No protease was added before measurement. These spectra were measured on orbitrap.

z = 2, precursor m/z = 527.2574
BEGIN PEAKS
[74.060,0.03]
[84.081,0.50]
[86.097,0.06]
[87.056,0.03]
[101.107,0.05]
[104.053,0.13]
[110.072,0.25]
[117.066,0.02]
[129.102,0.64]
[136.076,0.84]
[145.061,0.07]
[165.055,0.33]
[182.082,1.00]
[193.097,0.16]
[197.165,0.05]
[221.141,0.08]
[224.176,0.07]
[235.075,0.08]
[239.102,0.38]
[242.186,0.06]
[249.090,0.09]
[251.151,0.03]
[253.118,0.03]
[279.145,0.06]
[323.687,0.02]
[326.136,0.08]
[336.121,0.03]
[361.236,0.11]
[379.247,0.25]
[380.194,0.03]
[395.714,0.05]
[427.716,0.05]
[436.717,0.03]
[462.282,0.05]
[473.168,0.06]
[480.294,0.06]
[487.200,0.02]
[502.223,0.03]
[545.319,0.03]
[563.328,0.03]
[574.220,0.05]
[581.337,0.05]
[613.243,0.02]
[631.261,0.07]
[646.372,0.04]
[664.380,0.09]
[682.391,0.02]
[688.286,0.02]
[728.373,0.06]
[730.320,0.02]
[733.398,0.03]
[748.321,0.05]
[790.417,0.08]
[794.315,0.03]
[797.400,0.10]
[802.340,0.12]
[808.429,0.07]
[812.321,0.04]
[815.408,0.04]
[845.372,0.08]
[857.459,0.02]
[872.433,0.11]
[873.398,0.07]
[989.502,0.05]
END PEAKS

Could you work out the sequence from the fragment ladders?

The precursor, m/z 527.2574 with charge state 2+, has neutral mass 1052.500 Da.

Series: y; read from: C-terminus; start: water plus a proton (19.018):
y1 182.082: +163.064 = Y
y2 239.102: +57.020 = G
y3 326.136: +87.034 = S
y4 473.168: +147.032 = M(+15.99)
y5 574.220: +101.052 = T
y7 812.321: +238.101 = a gap that may be H + T (this step gives no order)
MH+ minus the last y ion: 241.19 = a gap that may be K + L/I (this step gives no order)

b ladder as read from the N-terminus, with a proton (1.007) as the base:
b2 242.186: +241.179 = a gap that may be K + L/I (this step gives no order)
b3 379.247: +137.061 = H
b4 480.294: +101.047 = T
b5 581.337: +101.043 = T
b6 728.373: +147.036 = M(+15.99)
b7 815.408: +87.035 = S
b8 872.433: +57.025 = G
Subtracting water and the last b ion from MH+: 163.06 = Y

Reading, N- to C-terminus: [241.179]HTTM[Oxidation]SGY (unresolved stretches are given as masses).

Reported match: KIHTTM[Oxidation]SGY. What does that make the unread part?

241.179: KI, 241.179 by calculation
Calculated mass 1052.496 Da; observed 1052.500 Da.

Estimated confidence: 0.99
Fragment annotation:
182.082  y1
136.076  imm Y
84.081  imm K-NH3
239.102  y2
379.247  b3
110.072  imm H
104.053  imm M
872.433  b8
361.236  b3-H2O
797.400  b7-H2O
249.090  TM[Oxidation] internal
664.380  b6-CH4SO
235.075  M[Oxidation]S internal
326.136  y3
808.429  b8-CH4SO
224.176  b2-H2O
145.061  SG internal
86.097  imm L/I
728.373  b6
242.186  b2
480.294  b4
473.168  y4
427.716  b8-H2O++
748.321  y7-CH4SO
581.337  b5
462.282  b4-H2O
101.107  a1
574.220  y5
815.408  b7
812.321  y7
74.060  imm T
436.717  b8++
563.328  b5-H2O
794.315  y7-H2O
251.151  IH internal
336.121  TM[Oxidation]S internal
487.200  HTTM[Oxidation] internal
117.066  SG-CO internal